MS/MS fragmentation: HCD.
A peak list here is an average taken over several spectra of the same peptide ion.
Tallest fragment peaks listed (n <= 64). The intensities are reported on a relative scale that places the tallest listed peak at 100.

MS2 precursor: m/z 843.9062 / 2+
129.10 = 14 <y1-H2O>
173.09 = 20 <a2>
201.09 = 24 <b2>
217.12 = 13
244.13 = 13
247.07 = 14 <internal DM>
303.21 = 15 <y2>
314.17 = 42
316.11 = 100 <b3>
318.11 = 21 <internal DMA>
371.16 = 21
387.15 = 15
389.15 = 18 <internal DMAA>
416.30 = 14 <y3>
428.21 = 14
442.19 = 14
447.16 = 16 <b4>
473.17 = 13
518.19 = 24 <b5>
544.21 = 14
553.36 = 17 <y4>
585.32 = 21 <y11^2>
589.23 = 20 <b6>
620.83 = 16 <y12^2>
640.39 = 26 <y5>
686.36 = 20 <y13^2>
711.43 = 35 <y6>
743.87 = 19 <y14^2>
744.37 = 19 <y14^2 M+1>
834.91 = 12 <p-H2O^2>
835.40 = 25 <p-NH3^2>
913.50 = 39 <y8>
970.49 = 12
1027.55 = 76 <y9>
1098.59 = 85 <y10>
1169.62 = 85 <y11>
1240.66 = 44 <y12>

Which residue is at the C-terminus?
Lysine, i.e. K.

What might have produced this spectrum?
AEDMAAANAMASHLRK 99%

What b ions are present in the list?
b2, b3, b4, b5 and b6.

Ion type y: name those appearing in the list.
y2, y3, y4, y5, y6, y8, y9, y10, y11, y12, y13 and y14.